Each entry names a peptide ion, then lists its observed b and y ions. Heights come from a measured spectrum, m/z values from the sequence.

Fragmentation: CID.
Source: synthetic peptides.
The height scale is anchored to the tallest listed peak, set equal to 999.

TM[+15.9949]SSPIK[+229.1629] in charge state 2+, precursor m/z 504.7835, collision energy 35
249.0903 / 190 "b2"
336.1224 / 70 "b3"
337.2259 / 10 "y4^2"
376.2757 / 240 "y1"
380.7419 / 10 "y5^2"
423.1544 / 340 "b4"
454.2596 / 40 "y6^2"
489.3598 / 110 "y2"
520.2072 / 10 "b5"
586.4125 / 999 "y3"
633.2913 / 90 "b6"
673.4446 / 150 "y4"
760.4766 / 490 "y5"

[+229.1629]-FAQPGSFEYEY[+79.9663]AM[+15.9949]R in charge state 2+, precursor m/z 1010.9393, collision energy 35
377.2386 / 160 "b1"
393.1915 / 10 "y3"
448.2757 / 250 "b2"
576.3343 / 999 "b3"
636.2211 / 70 "y4"
673.3871 / 20 "b4"
674.7494 / 30 "y10^2"
723.2758 / 30 "y11^2"
730.4086 / 40 "b5"
765.2637 / 40 "y5"
817.4406 / 70 "b6"
822.8236 / 10 "y13^2"
928.3270 / 150 "y6"
964.5090 / 100 "b7"
1093.5516 / 190 "b8"
1204.4381 / 40 "y8"
1256.6149 / 80 "b9"
1291.4701 / 40 "y9"
1348.4916 / 90 "y10"
1385.6575 / 150 "b10"
1445.5443 / 559 "y11"
1628.6871 / 20 "b11"
1644.6400 / 100 "y13"
1699.7242 / 30 "b12"
1846.7596 / 40 "b13"

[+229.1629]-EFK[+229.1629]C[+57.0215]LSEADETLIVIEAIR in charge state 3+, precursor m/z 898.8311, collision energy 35
359.2128 / 200 "b1"
432.2732 / 80 "b3^2"
488.2827 / 90 "y4"
506.2812 / 30 "b2"
512.2885 / 100 "b4^2"
568.8306 / 270 "b5^2"
578.8505 / 20 "y10^2"
601.3668 / 180 "y5"
612.3466 / 240 "b6^2"
636.3639 / 20 "y11^2"
671.8824 / 10 "y12^2"
676.8679 / 450 "b7^2"
700.4352 / 360 "y6"
712.3864 / 210 "b8^2"
736.4037 / 20 "y13^2"
769.8999 / 999 "b9^2"
779.9198 / 20 "y14^2"
813.5193 / 420 "y7"
834.4212 / 370 "b10^2"
836.4618 / 40 "y15^2"
863.5391 / 200 "b3"
884.9450 / 350 "b11^2"
916.4771 / 20 "y16^2"
926.6033 / 190 "y8"
941.4871 / 689 "b12^2"
998.0291 / 639 "b13^2"
1023.5698 / 10 "b4"
1027.6510 / 240 "y9"
1047.5634 / 430 "b14^2"
1095.1061 / 90 "y17^2"
1104.1053 / 70 "b15^2"
1136.6538 / 50 "b5"
1156.6936 / 430 "y10"
1168.6403 / 340 "y18^2"
1204.1451 / 80 "b17^2"
1223.6858 / 50 "b6"
1260.6873 / 140 "b18^2"
1271.7206 / 340 "y11"
1342.7577 / 210 "y12"
1352.7284 / 20 "b7"
1423.7655 / 20 "b8"
1471.8003 / 70 "y13"
1538.7925 / 20 "b9"
1558.8323 / 150 "y14"
1667.8351 / 20 "b10"
1671.9164 / 20 "y15"
1831.9470 / 10 "y16"

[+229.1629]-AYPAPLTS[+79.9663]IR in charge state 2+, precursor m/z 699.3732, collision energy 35
288.2030 / 330 "y2"
301.2073 / 220 "b1"
383.6966 / 20 "y6^2"
455.2014 / 30 "y3"
464.2707 / 350 "b2"
467.7415 / 20 "y8^2"
549.2732 / 50 "y9^2"
556.2491 / 60 "y4"
561.3234 / 50 "b3"
632.3605 / 250 "b4"
669.3331 / 999 "y5"
729.4133 / 40 "b5"
766.3859 / 120 "y6"
837.4230 / 90 "y7"
842.4974 / 160 "b6"
934.4758 / 190 "y8"
943.5450 / 50 "b7"
1097.5391 / 70 "y9"
1110.5433 / 10 "b8"
1223.6274 / 100 "b9"

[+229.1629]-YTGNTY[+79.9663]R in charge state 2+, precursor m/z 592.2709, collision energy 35
175.1190 / 260 "y1"
317.1233 / 20 "y4^2"
345.6340 / 40 "y5^2"
393.2336 / 599 "b1"
396.1578 / 20 "y6^2"
418.1486 / 260 "y2"
494.2812 / 619 "b2"
519.1963 / 330 "y3"
551.3027 / 749 "b3"
633.2392 / 170 "y4"
665.3456 / 460 "b4"
690.2607 / 539 "y5"
766.3933 / 500 "b5"
791.3083 / 999 "y6"
1009.4230 / 539 "b6"

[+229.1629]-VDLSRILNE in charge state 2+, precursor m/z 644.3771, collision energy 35
262.1034 / 63 "y2"
329.2386 / 177 "b1"
375.1874 / 25 "y3"
400.7450 / 430 "b5^2"
444.2656 / 999 "b2"
457.2870 / 126 "b6^2"
488.2715 / 13 "y4"
513.8291 / 177 "b7^2"
557.3496 / 341 "b3"
570.8505 / 341 "b8^2"
731.4046 / 89 "y6"
800.4828 / 38 "b5"
844.4887 / 860 "y7"
913.5668 / 25 "b6"
959.5156 / 303 "y8"
1026.6509 / 38 "b7"